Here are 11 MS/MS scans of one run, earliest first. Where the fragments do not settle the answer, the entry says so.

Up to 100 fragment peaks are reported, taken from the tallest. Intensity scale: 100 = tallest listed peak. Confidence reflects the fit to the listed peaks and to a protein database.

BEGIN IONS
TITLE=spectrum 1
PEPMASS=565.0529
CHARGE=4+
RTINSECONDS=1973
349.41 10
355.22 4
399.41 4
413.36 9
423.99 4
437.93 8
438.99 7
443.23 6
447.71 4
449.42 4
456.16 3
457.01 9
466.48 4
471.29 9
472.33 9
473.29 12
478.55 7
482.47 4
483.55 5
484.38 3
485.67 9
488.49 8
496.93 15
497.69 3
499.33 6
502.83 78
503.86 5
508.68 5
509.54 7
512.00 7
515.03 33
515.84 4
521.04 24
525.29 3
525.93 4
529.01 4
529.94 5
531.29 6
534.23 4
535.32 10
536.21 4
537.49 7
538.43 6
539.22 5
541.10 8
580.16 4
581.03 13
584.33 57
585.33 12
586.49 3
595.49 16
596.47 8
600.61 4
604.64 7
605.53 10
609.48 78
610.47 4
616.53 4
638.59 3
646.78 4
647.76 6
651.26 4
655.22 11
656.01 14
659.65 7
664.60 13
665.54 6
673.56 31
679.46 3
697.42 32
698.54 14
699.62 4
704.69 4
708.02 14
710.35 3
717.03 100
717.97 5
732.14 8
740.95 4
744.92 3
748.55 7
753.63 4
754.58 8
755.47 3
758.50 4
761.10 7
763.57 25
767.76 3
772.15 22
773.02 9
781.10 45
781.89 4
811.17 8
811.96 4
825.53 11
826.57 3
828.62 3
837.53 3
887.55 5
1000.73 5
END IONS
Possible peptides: none found

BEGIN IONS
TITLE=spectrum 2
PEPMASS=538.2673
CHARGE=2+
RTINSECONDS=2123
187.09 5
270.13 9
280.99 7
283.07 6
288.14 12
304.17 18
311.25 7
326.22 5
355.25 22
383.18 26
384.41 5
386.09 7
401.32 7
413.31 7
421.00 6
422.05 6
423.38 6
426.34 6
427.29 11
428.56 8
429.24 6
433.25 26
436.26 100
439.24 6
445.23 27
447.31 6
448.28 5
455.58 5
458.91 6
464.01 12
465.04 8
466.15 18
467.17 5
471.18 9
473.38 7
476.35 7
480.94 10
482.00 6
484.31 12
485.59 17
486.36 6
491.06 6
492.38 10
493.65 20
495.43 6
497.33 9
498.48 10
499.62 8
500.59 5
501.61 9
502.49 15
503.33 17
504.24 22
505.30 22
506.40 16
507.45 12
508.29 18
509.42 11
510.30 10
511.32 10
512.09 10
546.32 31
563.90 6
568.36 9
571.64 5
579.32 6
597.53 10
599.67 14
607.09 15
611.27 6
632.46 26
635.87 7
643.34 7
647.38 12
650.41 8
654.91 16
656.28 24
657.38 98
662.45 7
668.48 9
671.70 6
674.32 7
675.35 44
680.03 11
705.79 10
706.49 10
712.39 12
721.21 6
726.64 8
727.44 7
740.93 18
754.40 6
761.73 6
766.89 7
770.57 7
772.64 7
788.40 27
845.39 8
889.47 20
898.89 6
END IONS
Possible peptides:
- ADTLT(fo)LEER - 90%
PTMs: formylation on T5
Bonds covered: 6 of 8
Order not fixed by the main ion series: A1-D2, E8-R9
Ions assigned: b2 at 187.09, b3-H2O at 270.13, b3 at 288.14, y2 at 304.17, b4-H2O at 383.18, b4 at 401.32, y3 at 433.25, y7-H2O^2+ at 436.26, y7^2+ at 445.23, y4 at 546.32, b6 at 643.34, y5-H2O at 657.38, y5 at 675.35, b7-H2O at 754.40, y6 at 788.40, y7 at 889.47

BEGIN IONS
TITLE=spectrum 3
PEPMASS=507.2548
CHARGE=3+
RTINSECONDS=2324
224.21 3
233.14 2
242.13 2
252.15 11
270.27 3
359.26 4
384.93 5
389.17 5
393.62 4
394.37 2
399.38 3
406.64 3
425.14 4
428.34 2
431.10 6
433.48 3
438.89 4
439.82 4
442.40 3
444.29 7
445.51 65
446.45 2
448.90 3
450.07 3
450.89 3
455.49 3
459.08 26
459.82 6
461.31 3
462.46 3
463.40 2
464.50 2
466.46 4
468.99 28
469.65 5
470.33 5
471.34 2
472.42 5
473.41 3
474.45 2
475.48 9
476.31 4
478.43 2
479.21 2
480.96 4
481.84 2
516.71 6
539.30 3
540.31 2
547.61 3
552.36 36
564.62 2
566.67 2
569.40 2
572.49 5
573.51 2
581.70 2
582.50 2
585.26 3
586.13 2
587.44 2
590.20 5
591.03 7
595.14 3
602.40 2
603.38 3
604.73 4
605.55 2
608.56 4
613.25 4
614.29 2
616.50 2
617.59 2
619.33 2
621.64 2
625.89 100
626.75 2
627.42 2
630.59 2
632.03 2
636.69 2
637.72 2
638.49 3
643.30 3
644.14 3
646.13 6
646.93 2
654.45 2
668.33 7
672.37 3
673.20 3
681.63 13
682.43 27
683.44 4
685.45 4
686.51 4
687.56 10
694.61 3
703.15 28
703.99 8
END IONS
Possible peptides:
- (fo)-KLFADAEEEQRR - 60%
- K(fo)LFADAEEEQRR - 30%
The site of the modification is ambiguous.
Ions assigned (best match): b2-H2O at 252.15, b2 at 270.27, y3 or y7^2+ at 459.08, y9^2+ at 552.36, b5 at 603.38, y10^2+ at 625.89, y11^2+ at 682.43

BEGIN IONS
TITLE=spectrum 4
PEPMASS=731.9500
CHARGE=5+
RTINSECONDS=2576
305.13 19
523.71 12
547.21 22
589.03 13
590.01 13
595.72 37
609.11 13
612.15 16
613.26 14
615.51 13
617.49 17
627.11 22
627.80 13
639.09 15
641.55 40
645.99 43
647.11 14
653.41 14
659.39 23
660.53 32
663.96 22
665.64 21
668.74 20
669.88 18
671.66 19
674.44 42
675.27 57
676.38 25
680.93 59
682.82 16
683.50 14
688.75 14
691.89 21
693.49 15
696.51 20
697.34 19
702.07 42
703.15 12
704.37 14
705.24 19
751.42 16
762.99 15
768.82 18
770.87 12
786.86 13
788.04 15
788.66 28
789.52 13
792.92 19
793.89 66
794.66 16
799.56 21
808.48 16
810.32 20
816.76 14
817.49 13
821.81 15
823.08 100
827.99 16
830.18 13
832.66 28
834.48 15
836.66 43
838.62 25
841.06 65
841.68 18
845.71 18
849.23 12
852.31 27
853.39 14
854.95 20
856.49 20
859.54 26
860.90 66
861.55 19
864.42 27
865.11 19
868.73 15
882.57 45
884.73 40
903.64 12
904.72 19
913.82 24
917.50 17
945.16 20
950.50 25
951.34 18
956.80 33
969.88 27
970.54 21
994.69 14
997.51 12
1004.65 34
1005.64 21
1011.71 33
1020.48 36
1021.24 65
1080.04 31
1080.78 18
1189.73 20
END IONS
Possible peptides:
- LYPQAQHSHYPHYSASATPNQSGGASEIQELASK as its M+1 isotope - 95%
PTMs: none
Bonds covered: 12 of 33
Order not fixed by the main ion series: L1-H7, S8-T18, P19-Q21, A32-K34
Ions assigned: y3 at 305.13, y5 at 547.21, y6 at 675.27, y6 isotope at 676.38, b18^3+ at 680.93, y7 at 788.66, y7 isotope at 789.52, b21^3+ at 793.89, b22^3+ at 823.08, b7 at 838.62, b24^3+ at 860.90, b25^3+ at 884.73, y8 at 917.50, b27^3+ at 956.80, y9 at 1004.65, y9 isotope at 1005.64, b18-H2O^2+ at 1011.71, b18^2+ at 1020.48, b30^3+ at 1080.04, y12 at 1189.73

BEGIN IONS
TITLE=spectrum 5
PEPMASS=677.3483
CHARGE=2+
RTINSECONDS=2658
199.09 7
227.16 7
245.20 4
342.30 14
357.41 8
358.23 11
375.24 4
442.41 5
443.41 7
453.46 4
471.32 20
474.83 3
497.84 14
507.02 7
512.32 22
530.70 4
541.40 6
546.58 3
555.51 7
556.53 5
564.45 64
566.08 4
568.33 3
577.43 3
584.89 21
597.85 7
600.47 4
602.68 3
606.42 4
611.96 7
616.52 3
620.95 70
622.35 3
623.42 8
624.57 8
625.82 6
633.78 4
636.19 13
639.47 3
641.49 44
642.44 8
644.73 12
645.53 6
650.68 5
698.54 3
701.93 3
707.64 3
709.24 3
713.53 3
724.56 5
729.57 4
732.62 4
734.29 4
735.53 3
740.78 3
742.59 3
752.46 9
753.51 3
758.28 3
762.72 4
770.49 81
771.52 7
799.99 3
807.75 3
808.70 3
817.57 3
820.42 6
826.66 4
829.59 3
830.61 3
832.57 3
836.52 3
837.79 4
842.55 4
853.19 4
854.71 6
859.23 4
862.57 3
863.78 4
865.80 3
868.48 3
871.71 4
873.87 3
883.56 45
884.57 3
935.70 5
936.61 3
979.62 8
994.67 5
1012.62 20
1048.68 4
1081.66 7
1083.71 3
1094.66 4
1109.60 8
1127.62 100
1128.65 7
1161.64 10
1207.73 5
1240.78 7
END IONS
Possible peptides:
- ILDEIEEHS(fo)IK - 90%
PTMs: formylation on S9
Bonds covered: 10 of 10
Order not fixed by the main ion series: none
Ions assigned: b3 at 342.30, y3-NH3 at 358.23, y3 at 375.24, a4 at 443.41, b4 at 471.32, y8-H2O^2+ at 497.84, y4 at 512.32, y9^2+ at 564.45, y10^2+ at 620.95, y5-H2O at 623.42, y5 at 641.49, y5 isotope at 642.44, b6 at 713.53, y6-H2O at 752.46, y6 at 770.49, y6 isotope at 771.52, b7 at 842.55, y7 at 883.56, y7 isotope at 884.57, b8 at 979.62, y8-H2O at 994.67, y8 at 1012.62, b9 at 1094.66, y9-H2O at 1109.60, y9 at 1127.62, y9 isotope at 1128.65, b10 at 1207.73, y10 at 1240.78

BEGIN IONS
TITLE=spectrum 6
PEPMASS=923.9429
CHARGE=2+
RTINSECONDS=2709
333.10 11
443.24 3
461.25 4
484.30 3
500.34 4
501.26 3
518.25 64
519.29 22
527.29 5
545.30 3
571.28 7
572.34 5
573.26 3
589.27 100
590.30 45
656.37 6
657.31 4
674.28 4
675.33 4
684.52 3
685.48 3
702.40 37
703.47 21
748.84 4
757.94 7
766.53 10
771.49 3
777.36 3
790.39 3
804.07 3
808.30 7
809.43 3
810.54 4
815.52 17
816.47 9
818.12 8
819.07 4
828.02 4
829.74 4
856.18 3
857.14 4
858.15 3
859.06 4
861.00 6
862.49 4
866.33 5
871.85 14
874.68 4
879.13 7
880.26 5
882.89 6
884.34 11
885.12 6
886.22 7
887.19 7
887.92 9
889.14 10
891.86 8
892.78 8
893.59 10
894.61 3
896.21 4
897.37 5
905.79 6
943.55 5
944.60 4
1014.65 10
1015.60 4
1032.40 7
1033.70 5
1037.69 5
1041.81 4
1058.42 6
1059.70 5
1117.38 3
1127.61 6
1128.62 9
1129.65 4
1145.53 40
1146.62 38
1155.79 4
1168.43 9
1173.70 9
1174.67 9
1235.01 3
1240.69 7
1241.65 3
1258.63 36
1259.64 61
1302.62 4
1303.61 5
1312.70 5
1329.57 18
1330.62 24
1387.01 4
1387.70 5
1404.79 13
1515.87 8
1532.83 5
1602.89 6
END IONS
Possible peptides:
- (fo)-TSVQTEDDQLIAGQSAR - 60%
- T(fo)SVQTEDDQLIAGQSAR - 10%
- TS(fo)VQTEDDQLIAGQSAR - 10%
- TSVQT(fo)EDDQLIAGQSAR - 5%
- something unlisted - 15%
The site of the modification is ambiguous.
Ions assigned (best match): y3 at 333.10, y4-H2O at 443.24, y4 at 461.25, y5-H2O at 500.34, y5 at 518.25, y5 isotope at 519.29, b5-H2O at 527.29, b5 at 545.30, y6-H2O at 571.28, y6 at 589.27, y6 isotope at 590.30, b6-H2O at 656.37, b6 at 674.28, y7 at 702.40, y7 isotope at 703.47, y14^2+ at 766.53, y8 at 815.52, y8 isotope at 816.47, y9 at 943.55, b9 at 1032.40, b10-NH3 at 1128.62, b10-NH3 isotope at 1129.65, b10 at 1145.53, y11 at 1173.70, b11 at 1258.63, y12 at 1302.62, b12 at 1329.57

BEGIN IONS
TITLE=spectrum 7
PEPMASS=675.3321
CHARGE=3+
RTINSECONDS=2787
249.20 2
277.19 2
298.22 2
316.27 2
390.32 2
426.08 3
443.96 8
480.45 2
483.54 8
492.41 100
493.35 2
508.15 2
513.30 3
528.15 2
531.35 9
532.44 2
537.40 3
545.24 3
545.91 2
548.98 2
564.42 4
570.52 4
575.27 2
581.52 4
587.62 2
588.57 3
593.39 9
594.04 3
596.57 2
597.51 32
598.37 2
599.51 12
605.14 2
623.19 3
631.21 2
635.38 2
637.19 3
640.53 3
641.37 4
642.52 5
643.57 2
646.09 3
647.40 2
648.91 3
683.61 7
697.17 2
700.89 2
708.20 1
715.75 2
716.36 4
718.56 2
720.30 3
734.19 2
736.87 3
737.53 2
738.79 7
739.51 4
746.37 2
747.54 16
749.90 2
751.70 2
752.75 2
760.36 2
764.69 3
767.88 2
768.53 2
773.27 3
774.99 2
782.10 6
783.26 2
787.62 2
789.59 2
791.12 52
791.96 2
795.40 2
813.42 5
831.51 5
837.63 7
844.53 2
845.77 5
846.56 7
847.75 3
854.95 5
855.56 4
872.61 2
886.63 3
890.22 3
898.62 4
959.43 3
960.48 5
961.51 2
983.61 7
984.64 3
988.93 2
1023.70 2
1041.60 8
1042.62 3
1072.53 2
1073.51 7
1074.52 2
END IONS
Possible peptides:
- (fo)-SLSQSQGDPLPPAHTGTFR - 80%
- S(fo)LSQSQGDPLPPAHTGTFR - 5%
- something unlisted - 15%
The site of the modification is ambiguous.
Ions assigned (best match): b3-H2O at 298.22, y8^2+ at 443.96, y9-H2O^2+ at 483.54, y9^2+ at 492.41, b5-H2O at 513.30, b5 at 531.35, b5 isotope at 532.44, y10^2+ at 548.98, y17-H2O^3+ at 593.39, y11^2+ at 597.51, y17^3+ at 599.51, b6-H2O at 641.37, b7 at 716.36, y14^2+ at 747.54, y15^2+ at 791.12, b8-H2O at 813.42, b8 at 831.51, y8 at 886.63, y17^2+ at 898.62, y9 at 983.61, y9 isotope at 984.64, b10 at 1041.60, b10 isotope at 1042.62

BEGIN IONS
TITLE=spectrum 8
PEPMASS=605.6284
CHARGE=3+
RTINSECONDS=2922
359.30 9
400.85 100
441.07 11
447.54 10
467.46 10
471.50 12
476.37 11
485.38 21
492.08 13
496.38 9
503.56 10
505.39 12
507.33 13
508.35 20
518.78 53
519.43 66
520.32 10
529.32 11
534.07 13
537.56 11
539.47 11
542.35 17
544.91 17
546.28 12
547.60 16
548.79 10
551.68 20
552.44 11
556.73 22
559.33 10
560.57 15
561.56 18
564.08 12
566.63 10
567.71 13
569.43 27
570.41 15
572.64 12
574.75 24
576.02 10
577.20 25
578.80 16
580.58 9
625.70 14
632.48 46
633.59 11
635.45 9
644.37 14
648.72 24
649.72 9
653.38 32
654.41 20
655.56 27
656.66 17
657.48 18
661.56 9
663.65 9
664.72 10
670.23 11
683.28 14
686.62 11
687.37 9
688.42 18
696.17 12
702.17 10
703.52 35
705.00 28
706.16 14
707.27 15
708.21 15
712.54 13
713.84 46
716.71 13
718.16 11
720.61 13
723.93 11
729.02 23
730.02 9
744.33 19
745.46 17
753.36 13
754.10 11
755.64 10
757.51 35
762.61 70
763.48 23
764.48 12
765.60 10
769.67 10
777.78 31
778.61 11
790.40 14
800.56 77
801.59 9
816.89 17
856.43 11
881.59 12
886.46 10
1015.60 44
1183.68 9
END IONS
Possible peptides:
- AGDREDIT(fo)EPAIC(cam)ALR - 80%
- (fo)-AGDREDITEPAIC(cam)ALR - 10%
The site of the modification is ambiguous.
Ions assigned (best match): y3 at 359.30, y7^2+ at 400.85, b9^2+ at 508.35, y4 at 519.43, y4 isotope at 520.32, b5 at 529.32, y5 at 632.48, y5 isotope at 633.59, b6 at 644.37, y6 at 703.52, b13^2+ at 729.02, b7 at 757.51, y7 at 800.56, y7 isotope at 801.59, b8 at 886.46, b9 at 1015.60, b11 at 1183.68

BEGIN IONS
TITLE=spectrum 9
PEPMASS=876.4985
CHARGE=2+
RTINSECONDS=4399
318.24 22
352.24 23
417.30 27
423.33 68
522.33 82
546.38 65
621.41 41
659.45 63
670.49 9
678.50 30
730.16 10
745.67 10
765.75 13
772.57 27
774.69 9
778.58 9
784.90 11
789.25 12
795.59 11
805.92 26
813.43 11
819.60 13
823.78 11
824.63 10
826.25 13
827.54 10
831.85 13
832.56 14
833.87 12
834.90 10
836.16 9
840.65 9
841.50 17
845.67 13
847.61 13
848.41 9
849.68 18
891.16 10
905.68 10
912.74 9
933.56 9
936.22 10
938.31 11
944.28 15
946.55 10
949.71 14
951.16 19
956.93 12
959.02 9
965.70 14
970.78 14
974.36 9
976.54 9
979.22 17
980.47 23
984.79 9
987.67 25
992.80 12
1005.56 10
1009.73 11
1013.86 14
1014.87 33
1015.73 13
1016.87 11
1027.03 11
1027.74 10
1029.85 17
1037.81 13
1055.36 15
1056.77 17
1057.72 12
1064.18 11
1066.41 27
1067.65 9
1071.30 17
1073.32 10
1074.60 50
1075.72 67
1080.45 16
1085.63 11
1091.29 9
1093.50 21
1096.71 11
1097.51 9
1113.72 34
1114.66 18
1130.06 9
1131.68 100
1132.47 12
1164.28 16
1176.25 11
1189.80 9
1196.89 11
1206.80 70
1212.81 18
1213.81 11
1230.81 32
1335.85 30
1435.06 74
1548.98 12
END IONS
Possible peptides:
- (fo)-LPLAVVGSNTIIEVNGK - 90%
PTMs: formylation on the N-terminus
Bonds covered: 12 of 16
Order not fixed by the main ion series: L1-L3, N9-T10, G16-K17
Ions assigned: y3 at 318.24, b3 at 352.24, y4 at 417.30, b4 at 423.33, b5 at 522.33, y5 at 546.38, b6 at 621.41, y6 at 659.45, b7 at 678.50, y7 at 772.57, y9 at 987.67, y10 at 1074.60, b11-H2O at 1075.72, y11 at 1131.68, b12-NH3 at 1189.80, b12 at 1206.80, y12 at 1230.81, b13 at 1335.85, b14 at 1435.06, b15 at 1548.98

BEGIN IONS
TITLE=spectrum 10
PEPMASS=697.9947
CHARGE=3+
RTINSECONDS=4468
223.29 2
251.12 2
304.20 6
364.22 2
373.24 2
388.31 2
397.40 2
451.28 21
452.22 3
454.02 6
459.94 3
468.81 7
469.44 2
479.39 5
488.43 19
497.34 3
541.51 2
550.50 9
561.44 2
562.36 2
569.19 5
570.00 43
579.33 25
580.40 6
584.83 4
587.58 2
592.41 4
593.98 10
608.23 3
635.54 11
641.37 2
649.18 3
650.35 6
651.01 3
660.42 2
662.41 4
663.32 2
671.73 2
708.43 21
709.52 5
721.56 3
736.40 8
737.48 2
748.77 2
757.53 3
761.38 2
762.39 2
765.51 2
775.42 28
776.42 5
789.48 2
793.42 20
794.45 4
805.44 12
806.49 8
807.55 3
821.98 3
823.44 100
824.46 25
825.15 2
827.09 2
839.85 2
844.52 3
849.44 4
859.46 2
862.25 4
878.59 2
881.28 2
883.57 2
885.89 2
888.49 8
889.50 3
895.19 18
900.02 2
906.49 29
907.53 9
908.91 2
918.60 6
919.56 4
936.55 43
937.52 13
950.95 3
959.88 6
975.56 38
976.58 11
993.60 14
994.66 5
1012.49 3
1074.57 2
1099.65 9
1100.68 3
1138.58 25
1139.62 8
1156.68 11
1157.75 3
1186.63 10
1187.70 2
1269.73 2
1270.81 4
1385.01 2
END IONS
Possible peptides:
- DC(cam)FK(fo)TIISYIDEQFER - 65%
- DC(cam)FKT(fo)IISYIDEQFER - 15%
- something unlisted - 20%
The site of the modification is ambiguous.
Ions assigned (best match): y2 at 304.20, y3 at 451.28, y3 isotope at 452.22, y7^2+ at 468.81, b8-H2O^2+ at 488.43, b8^2+ at 497.34, y8^2+ at 550.50, b9-H2O^2+ at 570.00, y4 or b4 at 579.33, y9^2+ at 593.98, b10^2+ at 635.54, y10^2+ at 650.35, b5-H2O at 662.41, y5 at 708.43, y5 isotope at 709.52, b6-H2O at 775.42, b6 at 793.42, b6 isotope at 794.45, y6-H2O at 805.44, y6 at 823.44, y6 isotope at 824.46, b7-H2O at 888.49, b14^2+ at 895.19, b7 at 906.49, b7 isotope at 907.53, y7-H2O at 918.60, y7 at 936.55, y7 isotope at 937.52, b8-H2O at 975.56, b8-H2O isotope at 976.58, b8 at 993.60, b8 isotope at 994.66, y8 at 1099.65, y8 isotope at 1100.68, b9-H2O at 1138.58, b9 at 1156.68, b9 isotope at 1157.75, y9 at 1186.63, y9 isotope at 1187.70, b10 at 1269.73

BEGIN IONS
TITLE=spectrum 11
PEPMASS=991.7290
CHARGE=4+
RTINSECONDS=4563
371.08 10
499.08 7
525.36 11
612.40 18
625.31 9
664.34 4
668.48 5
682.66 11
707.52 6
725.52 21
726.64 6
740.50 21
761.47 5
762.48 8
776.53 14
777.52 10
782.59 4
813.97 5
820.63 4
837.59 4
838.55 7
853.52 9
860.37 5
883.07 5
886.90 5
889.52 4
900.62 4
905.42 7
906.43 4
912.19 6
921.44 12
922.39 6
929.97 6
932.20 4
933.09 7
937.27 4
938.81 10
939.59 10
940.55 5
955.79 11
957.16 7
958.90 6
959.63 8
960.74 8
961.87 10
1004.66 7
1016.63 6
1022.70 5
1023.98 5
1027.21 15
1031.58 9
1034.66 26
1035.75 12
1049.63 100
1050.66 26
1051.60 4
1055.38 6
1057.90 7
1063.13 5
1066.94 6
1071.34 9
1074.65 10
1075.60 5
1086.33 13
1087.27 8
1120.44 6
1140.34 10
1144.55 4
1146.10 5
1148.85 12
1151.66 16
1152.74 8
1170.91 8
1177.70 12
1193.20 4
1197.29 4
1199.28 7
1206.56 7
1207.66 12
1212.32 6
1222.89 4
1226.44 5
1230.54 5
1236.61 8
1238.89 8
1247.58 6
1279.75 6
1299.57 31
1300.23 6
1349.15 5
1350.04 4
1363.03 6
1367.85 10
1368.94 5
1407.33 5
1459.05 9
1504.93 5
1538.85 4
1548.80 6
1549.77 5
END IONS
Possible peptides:
- (fo)-EGGVQLLLTIVDTPGFGDAVDNSNC(cam)WQPVIDYIDSK - 85%
- something unlisted - 15%
PTMs: formylation on the N-terminus and carbamidomethylation on C25
Bonds covered: 14 of 35
Order not fixed by the main ion series: E1-L6, T9-V11, D12-T13, P14-F16, G17-A19, V20-N24, P28-V29, Y32-K36
Ions assigned: y9^2+ at 525.36, b6 at 612.40, y5 at 625.31, y11^2+ at 682.66, b7-H2O at 707.52, b7 at 725.52, b7 isotope at 726.64, y6 at 740.50, y12^2+ at 762.48, b8-H2O at 820.63, b8 at 838.55, y7 at 853.52, y17^2+ at 1027.21, y9-H2O at 1031.58, b10-H2O at 1034.66, b10-H2O isotope at 1035.75, y9 at 1049.63, y9 isotope at 1050.66, y20^2+ at 1148.85, b11 at 1151.66, b11 isotope at 1152.74, y10 at 1177.70, y23^2+ at 1299.57, b13 at 1367.85, b13 isotope at 1368.94, y25^2+ at 1407.33

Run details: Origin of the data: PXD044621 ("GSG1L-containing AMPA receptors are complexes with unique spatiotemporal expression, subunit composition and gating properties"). The sample analysed here came from Rattus norvegicus. Peptides were generated by digestion with trypsin. Instrument used: LTQ Orbitrap Elite. Fragment tolerance: 0.5 m/z.